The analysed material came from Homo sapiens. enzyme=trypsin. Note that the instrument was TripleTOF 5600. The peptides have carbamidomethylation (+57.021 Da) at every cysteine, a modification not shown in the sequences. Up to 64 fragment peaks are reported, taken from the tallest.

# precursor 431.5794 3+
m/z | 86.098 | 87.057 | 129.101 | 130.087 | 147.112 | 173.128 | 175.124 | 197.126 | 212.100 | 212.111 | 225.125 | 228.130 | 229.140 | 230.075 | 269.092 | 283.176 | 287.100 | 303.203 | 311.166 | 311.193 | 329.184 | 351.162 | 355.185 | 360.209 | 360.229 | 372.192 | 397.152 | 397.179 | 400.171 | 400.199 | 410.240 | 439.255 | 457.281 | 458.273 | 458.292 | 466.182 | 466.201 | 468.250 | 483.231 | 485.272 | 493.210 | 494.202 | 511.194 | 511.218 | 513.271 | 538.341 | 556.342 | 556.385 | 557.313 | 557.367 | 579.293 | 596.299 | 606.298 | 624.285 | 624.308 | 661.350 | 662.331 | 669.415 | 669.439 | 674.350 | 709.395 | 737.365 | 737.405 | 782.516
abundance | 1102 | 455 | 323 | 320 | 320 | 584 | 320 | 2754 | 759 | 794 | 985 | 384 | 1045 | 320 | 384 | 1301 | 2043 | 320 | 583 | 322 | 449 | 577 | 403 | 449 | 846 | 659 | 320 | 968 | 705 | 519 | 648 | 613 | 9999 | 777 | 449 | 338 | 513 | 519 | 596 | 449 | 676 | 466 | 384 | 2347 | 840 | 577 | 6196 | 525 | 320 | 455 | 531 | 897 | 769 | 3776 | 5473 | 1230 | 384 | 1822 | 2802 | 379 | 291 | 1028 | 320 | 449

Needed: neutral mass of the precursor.
Applying (m/z − 1.00728) × 3 yields 1291.716 Da.

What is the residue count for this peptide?
Peptide length = 13 residues.

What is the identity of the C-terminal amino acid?
The residue is lysine (K).

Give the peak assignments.
y5 457.28
y6 556.34
b6 624.31
y7 669.44
a2 197.13
b5 511.22
GDN internal 287.10
imm. L/I 86.10
y5(2+) 229.14
b2 225.13
b4 397.18
y4 360.23
b6-H2O 606.30
b5-H2O 493.21
y8 782.52
y1-H2O 129.10
y1-NH3 130.09
y1 147.11
y3 303.20

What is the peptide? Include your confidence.
- [-17.0265]-QIGDNLIVPGGVK: high